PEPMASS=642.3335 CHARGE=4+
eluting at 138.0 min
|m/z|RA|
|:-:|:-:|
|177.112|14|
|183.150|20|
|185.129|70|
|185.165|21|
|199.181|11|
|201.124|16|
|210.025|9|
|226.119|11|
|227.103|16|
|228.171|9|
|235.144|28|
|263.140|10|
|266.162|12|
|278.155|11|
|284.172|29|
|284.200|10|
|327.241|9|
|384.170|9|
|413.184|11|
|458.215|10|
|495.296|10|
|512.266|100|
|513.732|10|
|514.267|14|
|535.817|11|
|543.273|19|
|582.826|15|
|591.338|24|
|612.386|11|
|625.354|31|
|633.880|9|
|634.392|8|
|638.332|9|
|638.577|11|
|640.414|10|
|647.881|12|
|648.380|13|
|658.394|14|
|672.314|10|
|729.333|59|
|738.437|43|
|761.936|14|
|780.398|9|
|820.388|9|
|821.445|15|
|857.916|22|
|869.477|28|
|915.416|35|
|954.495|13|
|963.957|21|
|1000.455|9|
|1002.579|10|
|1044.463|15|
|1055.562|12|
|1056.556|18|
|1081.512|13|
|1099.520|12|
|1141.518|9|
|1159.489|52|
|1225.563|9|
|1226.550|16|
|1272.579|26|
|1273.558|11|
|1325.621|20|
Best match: KVVANKPASGTQIIDEWGEHQMK [99%]
Calculated monoisotopic mass: 2565.3010 Da; Matched intensity: 34%; From protein: Phosphopentomutase (deoB, P63925); Residues: 123-145; Precursor neutral mass: 2565.305 Da; Order not fixed by the main ion series: K1-V2, A4-K6, P7-Q12, H20-Q21, M22-K23
Annotation: b2 228.171, y2 278.155, b3 327.241, y7 2+ 458.215, b5-NH3 495.296, y8-H2O 2+ 513.732, y4 543.273, b12-NH3 2+ 582.826, b12 2+ 591.338, b6 640.414, b13 2+ 647.881, b13 2+ isotope 648.380, y5 672.314, y6 729.333, b15 2+ 761.936, y21 3+ 780.398, y7 915.416, y17 2+ 963.957, y8 1044.463, y9 1159.489, y10 1272.579
Probably mixed in: AIVYENGPHVTTPEWMLLPMHK, 4+, precursor 641.58. Ions: b2 185.129, y2 284.172, b3 284.200, y4 512.266, y5 625.354, y6 738.437, y7 869.477, y8 1055.562

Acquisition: Derived from Staphylococcus aureus. The sample: material: cytoplasmic proteins; method: label-free nanoLC-MS/MS. Proteolysis: trypsin.